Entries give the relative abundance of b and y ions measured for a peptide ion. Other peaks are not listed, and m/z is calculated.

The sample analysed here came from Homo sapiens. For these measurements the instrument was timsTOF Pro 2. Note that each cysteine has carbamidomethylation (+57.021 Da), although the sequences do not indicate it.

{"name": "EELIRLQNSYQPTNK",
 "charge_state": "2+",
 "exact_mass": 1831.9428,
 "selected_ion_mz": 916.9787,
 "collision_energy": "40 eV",
 "mz": [362.203, 459.256, 641.362, 754.446, 837.410, 882.504, 1374.701],
 "intensity": [47.58, 100.00, 20.39, 32.03, 48.54, 61.18, 49.51],
 "assignment": ["y3", "y4", "b5", "b6", "y7", "b7", "b11"]}

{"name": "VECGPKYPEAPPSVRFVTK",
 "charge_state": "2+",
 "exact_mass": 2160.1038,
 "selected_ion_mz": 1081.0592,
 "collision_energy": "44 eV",
 "mz": [494.297, 671.318, 834.381, 836.499, 1060.477, 1327.737],
 "intensity": [100.00, 51.27, 47.07, 7.56, 41.19, 62.21],
 "assignment": ["y4", "b6", "b7", "y7", "b9", "y12"]}

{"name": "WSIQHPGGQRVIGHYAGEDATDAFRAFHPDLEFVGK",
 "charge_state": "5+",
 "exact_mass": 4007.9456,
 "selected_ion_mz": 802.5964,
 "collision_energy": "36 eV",
 "mz": [387.203, 450.271, 452.742, 515.261, 521.272, 652.320, 692.398, 777.408, 807.425, 817.428, 874.941, 904.477, 925.465, 960.984, 991.474, 1018.497, 1083.019, 1111.529, 1147.048, 1188.559, 1259.642, 1297.612],
 "intensity": [37.96, 17.90, 100.00, 27.78, 9.88, 19.45, 28.08, 25.00, 22.84, 27.78, 47.53, 30.25, 29.00, 44.75, 12.66, 39.21, 23.46, 16.66, 10.19, 33.96, 20.06, 24.69],
 "assignment": ["b3", "y4", "y8^2", "b4", "y9^2", "b5", "y6", "b14^2", "y7", "y14^2", "y15^2", "y8", "y16^2", "y17^2", "b9", "y18^2", "y19^2", "y20^2", "y21^2", "b22^2", "y11", "b24^2"]}

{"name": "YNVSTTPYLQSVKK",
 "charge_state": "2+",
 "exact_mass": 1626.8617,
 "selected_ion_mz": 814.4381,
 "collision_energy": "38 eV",
 "mz": [278.114, 377.182, 464.214, 589.367, 666.309, 702.451, 962.567, 1063.615, 1164.662, 1251.694, 1350.763],
 "intensity": [100.00, 55.66, 45.29, 74.51, 73.58, 85.84, 27.37, 49.05, 48.12, 40.58, 81.15],
 "assignment": ["b2", "b3", "b4", "y5", "b6", "y6", "y8", "y9", "y10", "y11", "y12"]}

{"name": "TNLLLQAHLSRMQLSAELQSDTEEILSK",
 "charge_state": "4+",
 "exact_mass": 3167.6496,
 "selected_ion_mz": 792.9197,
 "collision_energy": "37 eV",
 "mz": [329.182, 347.229, 575.285, 589.356, 696.349, 718.398, 754.446, 810.456, 819.446, 853.972, 934.473, 954.012, 1010.554, 1021.505, 1039.525, 1083.041, 1149.563, 1226.137, 1262.647],
 "intensity": [59.62, 85.45, 57.62, 71.53, 36.43, 30.47, 65.58, 100.00, 63.57, 20.53, 43.70, 84.08, 87.40, 72.17, 39.75, 22.52, 82.13, 39.06, 45.70],
 "assignment": ["b3", "y3", "y10^2", "y5", "y12^2", "y6", "b7", "b14^2", "y7", "b15^2", "y8", "b17^2", "b18^2", "y9", "y18^2", "y19^2", "y10", "b22^2", "y11"]}

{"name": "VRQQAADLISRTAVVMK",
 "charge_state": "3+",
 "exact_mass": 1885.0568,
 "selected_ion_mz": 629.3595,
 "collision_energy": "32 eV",
 "mz": [256.177, 278.153, 292.169, 327.688, 377.222, 385.201, 441.743, 446.258, 498.285, 512.294, 559.342, 583.331, 619.852, 648.375, 652.374, 654.368, 687.892, 705.894, 751.922, 755.428, 769.395, 804.476, 804.963, 815.951, 870.483, 882.479, 891.508, 995.563, 1004.592, 1082.595, 1232.703],
 "intensity": [39.82, 36.62, 16.88, 56.35, 30.88, 45.85, 33.13, 26.12, 44.26, 25.81, 57.67, 29.93, 61.13, 4.78, 77.39, 42.68, 28.98, 36.30, 26.76, 41.72, 64.01, 20.07, 78.03, 44.90, 100.00, 30.57, 46.51, 12.74, 18.15, 18.79, 18.15],
 "assignment": ["b2", "y2", "b5^2", "b6^2", "y3", "b7^2", "b8^2", "y8^2", "b9^2", "b4", "y10^2", "b5", "b11^2", "y6", "y12^2", "b6", "y13^2", "b13^2", "y14^2", "b14^2", "b7", "y7", "b15^2", "y15^2", "b16^2", "b8", "y8", "b9", "y9", "b10", "y11"]}

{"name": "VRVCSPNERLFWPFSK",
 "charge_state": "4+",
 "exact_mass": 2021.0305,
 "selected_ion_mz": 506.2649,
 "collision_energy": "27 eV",
 "mz": [381.213, 478.266, 602.308, 605.324, 606.319, 662.346, 664.345, 679.854, 710.872, 754.388, 813.404],
 "intensity": [73.54, 100.00, 66.46, 61.91, 82.57, 77.44, 44.51, 77.44, 84.52, 59.38, 47.75],
 "assignment": ["y3", "y4", "b5", "y9^2", "b10^2", "y10^2", "y5", "b11^2", "y11^2", "y12^2", "b7"]}

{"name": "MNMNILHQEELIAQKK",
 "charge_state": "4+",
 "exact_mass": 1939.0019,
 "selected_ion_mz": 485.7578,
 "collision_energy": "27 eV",
 "mz": [246.091, 275.208, 350.739, 403.266, 427.704, 474.303, 587.388, 612.341, 668.883, 700.472, 717.342, 782.446, 847.967, 854.401, 958.557, 1086.615],
 "intensity": [56.40, 67.77, 83.20, 35.57, 100.00, 52.34, 51.03, 96.63, 78.52, 36.91, 38.26, 93.95, 77.83, 57.03, 24.16, 49.66],
 "assignment": ["b2", "y2", "y6^2", "y3", "b7^2", "y4", "y5", "y10^2", "y11^2", "y6", "b6", "y13^2", "y14^2", "b7", "y8", "y9"]}

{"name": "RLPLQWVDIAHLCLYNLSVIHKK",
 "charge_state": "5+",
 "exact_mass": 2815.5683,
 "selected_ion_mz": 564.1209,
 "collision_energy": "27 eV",
 "mz": [367.245, 412.267, 469.793, 480.329, 608.388, 711.451, 794.467, 938.578, 962.527, 997.027, 1012.062, 1442.827],
 "intensity": [42.97, 100.00, 6.67, 58.50, 54.83, 28.88, 49.63, 54.05, 79.98, 61.47, 37.77, 6.67],
 "assignment": ["b3", "y3", "y8^2", "b4", "b5", "y6", "b6", "y8", "y16^2", "b16^2", "y17^2", "b12"]}

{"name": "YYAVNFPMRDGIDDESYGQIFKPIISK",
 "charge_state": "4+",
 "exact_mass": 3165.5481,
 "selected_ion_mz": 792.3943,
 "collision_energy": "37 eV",
 "mz": [327.134, 398.171, 497.239, 537.340, 557.366, 565.850, 647.382, 685.461, 755.419, 758.351, 771.856, 829.369, 832.529, 855.404, 870.446, 926.988, 945.613, 1130.693, 1205.110, 1257.572, 1293.757],
 "intensity": [100.00, 73.58, 35.03, 68.02, 71.58, 81.74, 66.99, 38.57, 45.68, 18.27, 63.96, 51.27, 49.24, 42.65, 42.65, 31.98, 25.39, 19.80, 34.01, 5.08, 27.42],
 "assignment": ["b2", "b3", "b4", "y9^2", "y5", "y10^2", "y11^2", "y6", "y13^2", "b6", "b13^2", "b14^2", "y7", "b7", "y15^2", "y16^2", "y8", "y10", "y21^2", "b10", "y11"]}

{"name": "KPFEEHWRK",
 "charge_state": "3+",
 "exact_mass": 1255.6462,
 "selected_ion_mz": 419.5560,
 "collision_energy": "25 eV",
 "mz": [489.293, 516.257, 555.778, 564.783, 626.352, 631.309, 755.395, 768.367, 884.437, 1031.506],
 "intensity": [71.34, 60.21, 27.17, 100.00, 62.60, 36.89, 34.96, 4.37, 36.40, 44.17],
 "assignment": ["y3", "y7^2", "b8^2", "y8^2", "y4", "b5", "y5", "b6", "y6", "y7"]}

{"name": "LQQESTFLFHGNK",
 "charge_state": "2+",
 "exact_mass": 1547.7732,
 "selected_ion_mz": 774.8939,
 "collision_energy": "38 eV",
 "mz": [318.177, 370.208, 455.236, 499.251, 602.305, 715.389, 834.399, 862.457, 947.483, 963.505, 1050.537, 1179.579, 1231.611, 1307.638],
 "intensity": [38.35, 38.84, 100.00, 36.89, 40.28, 23.30, 26.71, 32.03, 18.93, 36.40, 48.05, 33.01, 28.64, 36.40],
 "assignment": ["y3", "b3", "y4", "b4", "y5", "y6", "b7", "y7", "b8", "y8", "y9", "y10", "b10", "y11"]}

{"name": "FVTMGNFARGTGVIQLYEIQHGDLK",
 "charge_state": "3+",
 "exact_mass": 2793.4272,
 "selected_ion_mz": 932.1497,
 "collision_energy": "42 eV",
 "mz": [348.192, 432.245, 551.780, 569.304, 591.790, 620.301, 672.351, 697.363, 726.377, 790.406, 810.447, 928.480, 939.489, 993.001, 1024.503, 1102.553, 1113.572, 1158.608, 1182.572, 1215.637, 1224.129, 1239.594, 1268.126, 1274.652, 1343.695, 1451.746],
 "intensity": [45.41, 37.35, 81.05, 45.41, 53.47, 62.06, 55.76, 54.00, 100.00, 11.49, 43.12, 66.65, 60.94, 12.07, 37.35, 36.21, 48.27, 48.85, 5.17, 63.77, 26.44, 10.92, 31.62, 38.50, 38.50, 13.22],
 "assignment": ["b3", "y4", "y9^2", "y5", "b11^2", "b12^2", "y11^2", "y6", "b14^2", "b15^2", "y7", "b17^2", "y8", "b18^2", "b9", "y9", "b20^2", "y21^2", "b11", "y10", "y22^2", "b12", "b23^2", "y23^2", "y11", "b14"]}

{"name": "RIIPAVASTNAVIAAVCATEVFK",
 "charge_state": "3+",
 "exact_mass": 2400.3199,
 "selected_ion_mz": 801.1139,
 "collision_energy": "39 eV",
 "mz": [294.181, 361.240, 383.277, 393.250, 404.756, 455.279, 477.242, 512.301, 522.292, 547.819, 548.279, 551.366, 597.354, 623.340, 650.435, 653.896, 689.414, 694.377, 721.472, 724.933, 774.467, 808.504, 854.408, 909.552, 953.476, 1005.046, 1023.595, 1024.513, 1054.580, 1094.632, 1095.550, 1193.700, 1208.634, 1306.784, 1307.703, 1378.740, 1492.783, 1547.927],
 "intensity": [15.54, 20.03, 19.85, 22.85, 16.86, 21.53, 28.10, 16.48, 27.15, 100.00, 19.85, 18.16, 11.24, 20.59, 33.72, 25.10, 22.85, 21.17, 21.35, 26.98, 18.54, 16.86, 37.45, 19.29, 17.22, 15.92, 8.43, 21.53, 17.04, 17.04, 41.58, 3.93, 16.48, 9.36, 9.55, 13.49, 21.53, 22.09],
 "assignment": ["y2", "b7^2", "b3", "y3", "b8^2", "b9^2", "y8^2", "b10^2", "y4", "b11^2", "y10^2", "b5", "b12^2", "y5", "b6", "b13^2", "b14^2", "y6", "b7", "b15^2", "b16^2", "b8", "y7", "b9", "y8", "b20^2", "b10", "y9", "b21^2", "b11", "y10", "b12", "y11", "b13", "y12", "y13", "y14", "b16"]}